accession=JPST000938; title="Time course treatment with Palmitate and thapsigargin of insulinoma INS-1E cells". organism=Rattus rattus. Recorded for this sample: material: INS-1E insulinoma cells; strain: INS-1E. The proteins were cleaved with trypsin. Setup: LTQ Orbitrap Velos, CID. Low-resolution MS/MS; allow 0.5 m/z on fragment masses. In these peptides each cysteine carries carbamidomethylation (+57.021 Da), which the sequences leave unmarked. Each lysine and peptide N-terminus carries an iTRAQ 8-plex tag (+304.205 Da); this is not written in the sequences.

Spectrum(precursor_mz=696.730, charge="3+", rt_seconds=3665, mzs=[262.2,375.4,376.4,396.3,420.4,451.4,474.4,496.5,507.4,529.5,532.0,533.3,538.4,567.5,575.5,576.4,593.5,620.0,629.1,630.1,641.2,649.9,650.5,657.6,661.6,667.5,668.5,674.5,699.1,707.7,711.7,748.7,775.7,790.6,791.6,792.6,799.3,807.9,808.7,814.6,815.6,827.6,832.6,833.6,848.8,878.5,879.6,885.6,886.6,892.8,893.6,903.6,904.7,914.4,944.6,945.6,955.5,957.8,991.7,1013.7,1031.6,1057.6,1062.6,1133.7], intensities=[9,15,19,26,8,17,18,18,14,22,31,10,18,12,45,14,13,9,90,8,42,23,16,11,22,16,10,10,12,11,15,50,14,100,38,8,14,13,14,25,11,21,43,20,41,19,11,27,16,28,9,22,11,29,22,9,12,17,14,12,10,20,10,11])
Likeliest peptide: DIQEPGLQAGTVTVISR [good, 90%]
Mods: only the fixed ones; Chemical formula: C83[13C]7H154N25[15N]O30; Explained intensity: 59%; Backbone bonds with an ion: 14 of 16; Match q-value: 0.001; Residues whose order the peaks leave open: I2-Q3, P5-G6
Peak labels: {"y2": 262.2, "y3": 375.4, "y4": 474.4, "y5": 575.5, "y6": 674.5, "y7": 775.7, "y8": 832.6, "y9": 903.6, "y10": 1031.6, "y13²⁺": 649.9, "b1": 420.4, "b3": 661.6, "b4": 790.6, "b6": 944.6, "b7": 1057.6, "b8²⁺": 593.5, "b9²⁺": 629.1, "b10²⁺": 657.6, "b15²⁺": 914.4, "b16²⁺": 957.8, "y13-H2O²⁺": 641.2, "b11-H2O²⁺": 699.1, "b12-H2O²⁺": 748.7, "b14-H2O²⁺": 848.8, "y5 iso1": 576.4, "b4 iso1": 791.6, "y8 iso1": 833.6, "y9 iso1": 904.7, "b6 iso1": 945.6}